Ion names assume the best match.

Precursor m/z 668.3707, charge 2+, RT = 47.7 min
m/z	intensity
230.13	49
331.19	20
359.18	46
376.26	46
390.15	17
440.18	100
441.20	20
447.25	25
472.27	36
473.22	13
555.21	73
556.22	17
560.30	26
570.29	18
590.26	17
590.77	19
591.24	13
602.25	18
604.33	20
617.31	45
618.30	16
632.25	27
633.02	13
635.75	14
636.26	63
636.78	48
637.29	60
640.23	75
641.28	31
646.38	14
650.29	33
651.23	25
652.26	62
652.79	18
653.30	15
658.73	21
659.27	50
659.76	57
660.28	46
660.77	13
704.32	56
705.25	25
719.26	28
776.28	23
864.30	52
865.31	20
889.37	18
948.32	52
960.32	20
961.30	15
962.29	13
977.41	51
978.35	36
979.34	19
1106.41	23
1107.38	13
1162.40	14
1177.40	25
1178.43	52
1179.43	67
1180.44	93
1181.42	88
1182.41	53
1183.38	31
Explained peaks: 376.26 y_1; 560.30 y_3; 617.31 y_4; 704.32 y_5; 864.30 y_6; 977.41 y_7; 359.18 b_1; 472.27 b_2; 632.25 b_3; 719.26 b_4; 776.28 b_5; 960.32 b_7; 331.19 a_1; 604.33 a_3; 659.27 precursor-H2O++; 473.22 b_2 isotope; 618.30 y_4 isotope; 705.25 y_5 isotope; 865.31 y_6 isotope; 961.30 b_7 isotope; 978.35 y_7 isotope
Best candidate: (+229.16)-ELC(+57.02)SGPSK(+229.16)
Assignment confidence: very high, 99%
Close rivals: none
Modified residues: a TMT 6/10/11-plex tag on the N-terminus, carbamidomethylation on C3 and a TMT 6/10/11-plex tag on K8
Precursor mass error: -0.1 ppm
Intensity explained: 30%
Bond coverage: 6 of 7
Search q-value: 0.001
Protein match: DNA-3-methyladenine glycosylase (MPG, P29372)
Location: 213-220
Residues the ladder does not order: P6-S7

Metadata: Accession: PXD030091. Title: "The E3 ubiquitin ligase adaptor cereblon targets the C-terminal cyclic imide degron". The study covers Homo sapiens and Bos taurus. Digest: trypsin. The instrument was Orbitrap Fusion Lumos, and the fragmentation method was CID. Fragment tolerance: 0.5 m/z.